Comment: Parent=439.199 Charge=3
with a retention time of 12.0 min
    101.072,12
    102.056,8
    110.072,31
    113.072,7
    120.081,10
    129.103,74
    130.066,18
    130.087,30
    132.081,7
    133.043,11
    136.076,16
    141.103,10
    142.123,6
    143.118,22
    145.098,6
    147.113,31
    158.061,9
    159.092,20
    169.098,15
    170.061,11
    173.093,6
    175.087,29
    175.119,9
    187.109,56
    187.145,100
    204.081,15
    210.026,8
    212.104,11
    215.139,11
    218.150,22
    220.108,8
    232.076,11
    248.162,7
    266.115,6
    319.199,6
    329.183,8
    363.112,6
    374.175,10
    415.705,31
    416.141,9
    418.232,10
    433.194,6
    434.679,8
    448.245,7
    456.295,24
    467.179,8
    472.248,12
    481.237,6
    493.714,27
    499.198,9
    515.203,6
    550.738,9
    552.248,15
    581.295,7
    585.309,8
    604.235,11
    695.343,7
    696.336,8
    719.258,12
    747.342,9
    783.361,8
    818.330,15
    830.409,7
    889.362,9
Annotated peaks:
m/z 187.145: a2
m/z 129.103: y1-H2O
m/z 110.072: Imm-H
m/z 147.113: y1
m/z 130.087: y1-NH3
m/z 493.714: y8^2
m/z 818.330: y6
m/z 719.258: y5
m/z 215.139: b2
m/z 604.235: y4
m/z 133.043: Imm-C(cam)
m/z 889.362: y7
m/z 467.179: y3
m/z 433.194: parent-H2O^3
Putative IDs: {"TIN[+0.9840]PAVDHC[+57.0215]C[+57.0215]K": "65%", "TINPAVDHC[+57.0215]C[+57.0215]K isolated at M+1": "30%"}
From protein: Afamin (AFM, P43652)
Residues: 490-500
Protein's organism: Homo sapiens

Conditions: The sample comes from Homo sapiens. The study characterises proteins secreted by human primary macrophages when the non-canonical caspase-4/5 inflammasome is activated by intracellular LPS. Secretomes of LPS-transfected and untreated macrophages were split into an extracellular vesicle fraction (retained above 100 kDa) and a rest-secretome fraction (flow-through concentrated over 10 kDa), and both were analysed by proteomics. Sample conditions: material: macrophage secretome; strain: primary macrophages; method: LC-MS/MS, Q Exactive. Digestion protease: trypsin. Fragmentation was done with HCD.